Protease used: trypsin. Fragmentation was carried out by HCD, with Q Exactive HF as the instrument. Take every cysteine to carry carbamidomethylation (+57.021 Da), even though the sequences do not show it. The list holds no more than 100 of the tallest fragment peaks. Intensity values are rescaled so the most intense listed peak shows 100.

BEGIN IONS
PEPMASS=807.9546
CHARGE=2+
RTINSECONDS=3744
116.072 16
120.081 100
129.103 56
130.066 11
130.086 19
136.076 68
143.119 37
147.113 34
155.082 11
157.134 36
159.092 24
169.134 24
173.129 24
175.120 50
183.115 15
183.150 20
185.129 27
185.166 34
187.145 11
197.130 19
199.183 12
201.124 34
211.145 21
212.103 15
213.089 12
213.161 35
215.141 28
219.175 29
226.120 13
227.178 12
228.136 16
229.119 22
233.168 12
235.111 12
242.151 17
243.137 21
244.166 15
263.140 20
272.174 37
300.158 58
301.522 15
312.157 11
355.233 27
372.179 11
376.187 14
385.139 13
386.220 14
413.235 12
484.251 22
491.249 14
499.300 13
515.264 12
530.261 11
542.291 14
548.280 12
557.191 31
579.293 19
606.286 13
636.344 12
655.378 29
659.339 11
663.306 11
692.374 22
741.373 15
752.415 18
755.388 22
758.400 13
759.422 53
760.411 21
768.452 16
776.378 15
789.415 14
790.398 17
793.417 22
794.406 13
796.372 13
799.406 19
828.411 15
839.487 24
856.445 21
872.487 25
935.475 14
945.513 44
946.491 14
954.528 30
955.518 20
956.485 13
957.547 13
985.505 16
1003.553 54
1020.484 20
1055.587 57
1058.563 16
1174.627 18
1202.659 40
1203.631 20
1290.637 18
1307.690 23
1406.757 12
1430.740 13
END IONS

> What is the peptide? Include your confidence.
AIDLFTDAIK(fo)LNPR [highly likely]

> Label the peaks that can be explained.
imm F (120.081), a2 (157.134), y1 (175.120), b2 (185.129), y2 (272.174), b3 (300.158), internal DLF (376.187), y3 (386.220), b4 (413.235), y4 (499.300), b5-H2O (542.291), y5 (655.378), b7 (776.378), y8 (954.528), y9 (1055.587), y10 (1202.659), y12 (1430.740)

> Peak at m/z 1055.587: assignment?
m/z 1055.587: y9, the last 9 residues (TDAIKLNPR), charge 1+.

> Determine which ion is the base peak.
The peak at m/z 120.081 is the ion imm F, which here means the immonium ion of phenylalanine.